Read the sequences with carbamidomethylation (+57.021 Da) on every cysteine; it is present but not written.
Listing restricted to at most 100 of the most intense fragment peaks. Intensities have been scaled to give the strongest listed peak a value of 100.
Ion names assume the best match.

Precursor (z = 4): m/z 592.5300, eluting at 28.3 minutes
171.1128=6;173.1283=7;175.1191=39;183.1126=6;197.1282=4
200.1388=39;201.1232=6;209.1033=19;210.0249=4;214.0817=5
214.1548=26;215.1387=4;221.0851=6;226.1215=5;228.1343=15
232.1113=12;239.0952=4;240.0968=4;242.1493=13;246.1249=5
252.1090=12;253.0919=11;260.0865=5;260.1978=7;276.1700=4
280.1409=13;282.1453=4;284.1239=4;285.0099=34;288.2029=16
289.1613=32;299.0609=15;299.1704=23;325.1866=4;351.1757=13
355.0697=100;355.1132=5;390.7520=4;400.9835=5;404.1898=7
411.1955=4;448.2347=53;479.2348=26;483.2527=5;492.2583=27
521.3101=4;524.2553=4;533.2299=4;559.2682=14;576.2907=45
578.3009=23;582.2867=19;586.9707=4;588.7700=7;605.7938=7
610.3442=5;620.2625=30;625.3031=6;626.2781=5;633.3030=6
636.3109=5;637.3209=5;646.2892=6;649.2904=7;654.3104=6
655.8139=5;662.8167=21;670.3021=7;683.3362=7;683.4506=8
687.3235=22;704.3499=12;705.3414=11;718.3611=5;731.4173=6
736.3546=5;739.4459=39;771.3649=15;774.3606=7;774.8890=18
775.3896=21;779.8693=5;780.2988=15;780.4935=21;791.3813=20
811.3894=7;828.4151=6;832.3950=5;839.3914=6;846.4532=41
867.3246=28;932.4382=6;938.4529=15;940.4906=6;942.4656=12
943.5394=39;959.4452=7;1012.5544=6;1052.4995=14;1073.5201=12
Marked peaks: no assignments
Peptide: no peptide assigned
Measured neutral mass: 2366.091 Da

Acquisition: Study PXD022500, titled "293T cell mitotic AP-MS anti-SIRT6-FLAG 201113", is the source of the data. Sample from Homo sapiens. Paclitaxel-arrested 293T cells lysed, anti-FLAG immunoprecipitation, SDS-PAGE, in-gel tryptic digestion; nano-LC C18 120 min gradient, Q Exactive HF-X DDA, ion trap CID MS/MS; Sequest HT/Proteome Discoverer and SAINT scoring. Sample details: strain: HEK293T; material: cells; treatment: paclitaxel (mitotic arrest); time: mitosis; medium: DMEM with 10% fetal bovine serum; extract: anti-FLAG immunoprecipitation, in-gel digest. Enzyme: trypsin. Fragmentation mode: HCD.